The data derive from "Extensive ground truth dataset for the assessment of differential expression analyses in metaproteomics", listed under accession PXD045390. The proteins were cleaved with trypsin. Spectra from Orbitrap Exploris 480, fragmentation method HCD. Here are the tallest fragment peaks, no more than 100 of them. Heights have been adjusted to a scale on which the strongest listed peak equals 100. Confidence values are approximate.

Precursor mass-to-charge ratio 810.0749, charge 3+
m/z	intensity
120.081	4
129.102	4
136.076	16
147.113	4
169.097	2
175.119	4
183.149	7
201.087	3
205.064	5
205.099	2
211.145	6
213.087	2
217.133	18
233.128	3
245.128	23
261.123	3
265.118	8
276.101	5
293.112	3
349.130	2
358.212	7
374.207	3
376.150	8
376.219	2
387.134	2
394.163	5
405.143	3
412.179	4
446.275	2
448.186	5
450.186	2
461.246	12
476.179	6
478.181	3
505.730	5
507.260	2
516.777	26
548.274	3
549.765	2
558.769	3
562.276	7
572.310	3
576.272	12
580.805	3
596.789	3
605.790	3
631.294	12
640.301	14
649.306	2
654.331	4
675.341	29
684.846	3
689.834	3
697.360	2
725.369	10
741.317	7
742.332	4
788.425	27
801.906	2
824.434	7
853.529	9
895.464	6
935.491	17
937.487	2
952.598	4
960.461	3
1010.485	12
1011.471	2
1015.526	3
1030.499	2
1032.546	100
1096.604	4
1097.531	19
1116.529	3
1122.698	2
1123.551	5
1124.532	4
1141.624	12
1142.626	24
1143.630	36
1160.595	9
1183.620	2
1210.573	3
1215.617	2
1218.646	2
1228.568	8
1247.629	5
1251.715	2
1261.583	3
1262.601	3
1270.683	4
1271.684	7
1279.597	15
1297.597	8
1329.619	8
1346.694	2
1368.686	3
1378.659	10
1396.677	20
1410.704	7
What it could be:
#1 YPDLDHPTALSSVPFIVDTNAR (prob. 0.99)
Formula: C109H166N28O35
Matched intensity: 54%
Bonds covered: 14 of 21
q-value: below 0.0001
Neutral mass: 2427.203 Da
Order taken from the database: Y1-P2, L4-H6, P7-A9, T19-A21
Peak annotations: immonium F = 120.081 | immonium Y = 136.076 | y1 = 175.119 | internal-PD = 213.087 | internal-PF-CO = 217.133 | a2 = 233.128 | internal-PF = 245.128 | b2 = 261.123 | internal-PFI = 358.212 | b3 = 376.150 | y4 = 461.246 | b9^2+ = 505.730 | y9^2+ = 516.777 | b10^2+ = 562.276 | internal-PFIVD = 572.310 | y5 = 576.272 | b11-H2O^2+ = 596.789 | b11^2+ = 605.790 | b12-H2O^2+ = 640.301 | b12^2+ = 649.306 | y6 = 675.341 | b13-H2O^2+ = 689.834 | b6 = 741.317 | y7 = 788.425 | y8 = 935.491 | y9-NH3 = 1015.526 | y9 = 1032.546 | b11 = 1210.573 | y11 = 1218.646 | b12-H2O = 1279.597 | b12 = 1297.597 | a13 = 1368.686 | b13-H2O = 1378.659 | b13 = 1396.677
Probably co-isolated: AEM[+15.9949]GAPDLADAIWLK [z=2] - y1 = 147.113 | b2 = 201.087 | b4 = 405.143 | y3 = 446.275 | b5 = 476.179 | y10 = 1141.624